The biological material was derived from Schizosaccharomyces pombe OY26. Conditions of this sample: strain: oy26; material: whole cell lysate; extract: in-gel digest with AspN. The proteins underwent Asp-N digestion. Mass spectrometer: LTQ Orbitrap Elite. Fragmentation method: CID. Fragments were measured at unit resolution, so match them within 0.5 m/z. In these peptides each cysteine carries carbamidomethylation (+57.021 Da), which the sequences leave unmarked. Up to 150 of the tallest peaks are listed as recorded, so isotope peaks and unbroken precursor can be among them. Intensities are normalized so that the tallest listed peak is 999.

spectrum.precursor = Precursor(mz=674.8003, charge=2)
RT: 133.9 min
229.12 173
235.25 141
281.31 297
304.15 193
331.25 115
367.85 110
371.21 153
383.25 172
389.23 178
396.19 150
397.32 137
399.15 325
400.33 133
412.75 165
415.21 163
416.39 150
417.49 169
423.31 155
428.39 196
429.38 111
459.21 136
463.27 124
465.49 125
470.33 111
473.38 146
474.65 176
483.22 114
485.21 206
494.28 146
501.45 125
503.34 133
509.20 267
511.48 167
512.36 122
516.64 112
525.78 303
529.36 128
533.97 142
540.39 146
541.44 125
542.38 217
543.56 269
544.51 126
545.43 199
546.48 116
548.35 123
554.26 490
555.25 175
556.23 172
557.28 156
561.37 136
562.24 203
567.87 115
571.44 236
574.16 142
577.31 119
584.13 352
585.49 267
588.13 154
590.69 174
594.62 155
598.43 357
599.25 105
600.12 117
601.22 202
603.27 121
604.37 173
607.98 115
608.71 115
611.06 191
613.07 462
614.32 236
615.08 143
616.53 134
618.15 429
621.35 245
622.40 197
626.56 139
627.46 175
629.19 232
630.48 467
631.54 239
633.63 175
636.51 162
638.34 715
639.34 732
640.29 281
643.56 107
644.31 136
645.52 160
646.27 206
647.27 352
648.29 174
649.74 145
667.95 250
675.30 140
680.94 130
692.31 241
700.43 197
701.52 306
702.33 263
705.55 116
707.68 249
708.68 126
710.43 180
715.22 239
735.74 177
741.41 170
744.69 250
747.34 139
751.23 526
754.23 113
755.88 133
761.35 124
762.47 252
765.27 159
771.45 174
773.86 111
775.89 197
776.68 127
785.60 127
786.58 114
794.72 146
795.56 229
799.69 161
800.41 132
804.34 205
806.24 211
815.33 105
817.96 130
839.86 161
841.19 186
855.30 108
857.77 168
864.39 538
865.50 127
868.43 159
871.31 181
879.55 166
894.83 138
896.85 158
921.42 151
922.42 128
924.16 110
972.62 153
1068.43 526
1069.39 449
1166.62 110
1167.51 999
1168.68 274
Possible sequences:
  DLDEDYLGFVY [90%]
Modifications: none
Formula: C63H85N11O22
Bond coverage: 7 of 10
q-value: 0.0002
Observed mass: 1347.586 Da
Order not fixed by the main ion series: D1-L2, D3-D5
What each peak is:
b2: 229.12
y4: 485.21
b5: 588.13
y5: 598.43
y5 iso1: 599.25
b6: 751.23
y6: 761.35
b7: 864.39
b7 iso1: 865.50
b8: 921.42
b9: 1068.43
b9 iso1: 1069.39
b10: 1167.51
b10 iso1: 1168.68